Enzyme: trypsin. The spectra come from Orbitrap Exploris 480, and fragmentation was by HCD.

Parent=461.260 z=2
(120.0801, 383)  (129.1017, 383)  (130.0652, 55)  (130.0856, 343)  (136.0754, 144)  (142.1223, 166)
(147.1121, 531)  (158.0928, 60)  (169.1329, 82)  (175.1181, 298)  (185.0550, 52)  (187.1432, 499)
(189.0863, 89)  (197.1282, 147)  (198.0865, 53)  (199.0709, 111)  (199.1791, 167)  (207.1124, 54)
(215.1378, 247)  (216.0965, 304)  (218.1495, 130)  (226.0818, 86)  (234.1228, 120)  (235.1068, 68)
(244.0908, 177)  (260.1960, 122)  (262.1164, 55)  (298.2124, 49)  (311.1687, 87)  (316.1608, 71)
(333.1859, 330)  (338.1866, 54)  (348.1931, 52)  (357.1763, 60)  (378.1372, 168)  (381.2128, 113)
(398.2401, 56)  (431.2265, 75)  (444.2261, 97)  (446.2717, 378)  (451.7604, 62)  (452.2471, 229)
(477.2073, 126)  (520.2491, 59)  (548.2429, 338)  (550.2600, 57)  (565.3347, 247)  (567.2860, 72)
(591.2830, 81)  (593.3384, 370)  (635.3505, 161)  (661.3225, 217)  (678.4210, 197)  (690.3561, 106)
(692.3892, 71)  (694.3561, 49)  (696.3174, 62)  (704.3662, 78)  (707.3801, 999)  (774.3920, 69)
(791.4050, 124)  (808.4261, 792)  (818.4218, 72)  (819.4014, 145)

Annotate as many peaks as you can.
* 147.11 = y1
* 218.15 = y2
* 381.21 = y3
* 452.25 = y4
* 565.33 = y5
* 678.42 = y6
* 244.09 = b2
* 357.18 = b3
* 704.37 = b6
* 129.10 = y1-H2O
* 130.09 = y1-NH3
* 226.08 = b2-H2O
* 216.10 = a2
* 298.21 = int LLA
* 348.19 = int LAY
* 136.08 = imm(Y)

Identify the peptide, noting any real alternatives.
NELLAYAK, high
Further peaks fit a co-eluting peptide: ITNFISAR (2+, m/z 461.26): y1 175.12, b2 215.14, y3 333.19, y4 446.27, y5 593.34, y6 707.38, y7 808.43